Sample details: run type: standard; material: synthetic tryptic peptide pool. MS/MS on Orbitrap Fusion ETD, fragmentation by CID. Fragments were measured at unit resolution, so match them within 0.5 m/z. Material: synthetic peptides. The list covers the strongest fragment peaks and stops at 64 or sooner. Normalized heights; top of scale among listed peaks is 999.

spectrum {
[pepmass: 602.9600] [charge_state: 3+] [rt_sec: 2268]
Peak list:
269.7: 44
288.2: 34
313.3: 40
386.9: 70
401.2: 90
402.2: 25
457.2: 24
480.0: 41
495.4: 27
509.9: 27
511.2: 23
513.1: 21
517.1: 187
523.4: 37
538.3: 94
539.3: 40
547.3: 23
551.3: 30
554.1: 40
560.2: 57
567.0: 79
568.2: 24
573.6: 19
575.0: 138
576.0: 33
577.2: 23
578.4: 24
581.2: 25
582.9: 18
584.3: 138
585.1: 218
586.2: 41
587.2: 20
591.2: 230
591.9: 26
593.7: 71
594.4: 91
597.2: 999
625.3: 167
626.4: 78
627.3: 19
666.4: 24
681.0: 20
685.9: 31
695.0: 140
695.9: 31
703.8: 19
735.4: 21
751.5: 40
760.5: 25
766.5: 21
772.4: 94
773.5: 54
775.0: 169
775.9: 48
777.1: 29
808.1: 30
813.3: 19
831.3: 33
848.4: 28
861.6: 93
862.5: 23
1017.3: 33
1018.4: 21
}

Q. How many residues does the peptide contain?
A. Length: 15 residues.

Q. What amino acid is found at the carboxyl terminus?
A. R = arginine.

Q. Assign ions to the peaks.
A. y_2 = 288.2, y_3 = 401.2, y_4 = 538.3, y_5 = 625.3, y_6 = 772.4, y_8++ = 523.4, y_9++ = 567.0, y_11++ = 666.4, y_13++ = 775.0, y_13+++ = 517.1, b_10++ = 591.9, b_13++ = 760.5, y_12++ or b_12-H2O++ = 695.0, parent-H2O+++ = 597.2, y_3 13C = 402.2, y_4 13C = 539.3, y_5 13C = 626.4, y_6 13C = 773.5

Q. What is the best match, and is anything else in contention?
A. EEC[Carbamidomethyl]GKASSWFSHLIR
Confidence: very strong

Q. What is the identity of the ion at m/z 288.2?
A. The identity of the m/z 288.2 peak is y_2: the last 2 residues (IR), charge 1+.

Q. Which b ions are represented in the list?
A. b10 and b13.

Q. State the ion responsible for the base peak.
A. The peak at m/z 597.2 comes from parent-H2O+++, that is, the whole peptide after loss of water.